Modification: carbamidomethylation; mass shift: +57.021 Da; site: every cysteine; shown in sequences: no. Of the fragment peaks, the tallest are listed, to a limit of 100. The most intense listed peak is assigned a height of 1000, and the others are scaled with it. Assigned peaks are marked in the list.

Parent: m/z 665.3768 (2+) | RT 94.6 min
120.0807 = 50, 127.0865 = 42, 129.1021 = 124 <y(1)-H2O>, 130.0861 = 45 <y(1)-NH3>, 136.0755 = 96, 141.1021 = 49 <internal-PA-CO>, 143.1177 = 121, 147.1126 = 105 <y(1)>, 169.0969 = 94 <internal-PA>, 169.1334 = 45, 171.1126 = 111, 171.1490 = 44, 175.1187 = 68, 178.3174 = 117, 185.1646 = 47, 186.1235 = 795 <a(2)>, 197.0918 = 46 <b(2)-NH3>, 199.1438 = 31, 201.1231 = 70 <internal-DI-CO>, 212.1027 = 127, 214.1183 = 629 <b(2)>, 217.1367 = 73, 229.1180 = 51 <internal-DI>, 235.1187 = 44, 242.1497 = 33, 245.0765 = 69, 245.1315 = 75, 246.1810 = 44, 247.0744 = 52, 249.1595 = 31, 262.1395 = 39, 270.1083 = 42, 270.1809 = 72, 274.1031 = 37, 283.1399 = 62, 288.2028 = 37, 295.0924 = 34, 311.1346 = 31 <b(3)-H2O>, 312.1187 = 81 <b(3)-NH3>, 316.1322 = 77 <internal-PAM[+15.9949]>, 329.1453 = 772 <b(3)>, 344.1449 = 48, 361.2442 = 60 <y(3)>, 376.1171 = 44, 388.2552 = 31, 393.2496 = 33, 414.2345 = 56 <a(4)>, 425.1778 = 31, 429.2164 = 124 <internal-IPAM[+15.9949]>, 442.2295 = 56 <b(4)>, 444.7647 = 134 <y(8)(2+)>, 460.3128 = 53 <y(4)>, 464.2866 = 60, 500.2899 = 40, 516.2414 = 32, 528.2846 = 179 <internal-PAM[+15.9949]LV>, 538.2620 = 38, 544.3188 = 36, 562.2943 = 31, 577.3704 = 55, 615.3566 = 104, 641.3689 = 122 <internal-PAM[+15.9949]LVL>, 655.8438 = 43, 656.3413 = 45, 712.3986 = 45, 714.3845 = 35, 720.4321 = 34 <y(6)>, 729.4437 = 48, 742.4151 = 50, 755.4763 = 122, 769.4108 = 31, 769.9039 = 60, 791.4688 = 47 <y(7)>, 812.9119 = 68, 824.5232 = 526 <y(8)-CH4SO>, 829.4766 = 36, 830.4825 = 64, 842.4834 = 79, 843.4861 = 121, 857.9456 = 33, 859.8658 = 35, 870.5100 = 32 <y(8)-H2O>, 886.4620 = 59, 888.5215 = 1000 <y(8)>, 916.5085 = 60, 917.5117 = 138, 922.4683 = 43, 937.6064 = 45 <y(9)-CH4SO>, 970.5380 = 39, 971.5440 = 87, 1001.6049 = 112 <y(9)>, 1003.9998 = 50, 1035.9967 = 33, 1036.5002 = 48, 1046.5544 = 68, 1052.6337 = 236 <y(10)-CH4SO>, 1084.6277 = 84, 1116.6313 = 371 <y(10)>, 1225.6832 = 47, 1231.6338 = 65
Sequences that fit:
* NVDIPAM[+15.9949]LVLTK	good, 95%
PTMs: oxidation on M7; Theoretical neutral mass: 1328.7374 Da; Error: +1.3 ppm; Bonds covered: 8 of 11; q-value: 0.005; Order taken from the database: N1-V2, M7-L8, L10-T11

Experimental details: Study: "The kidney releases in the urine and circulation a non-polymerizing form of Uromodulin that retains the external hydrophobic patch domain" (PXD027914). Proteolytic enzyme: trypsin. The technique used to fragment the peptides was HCD.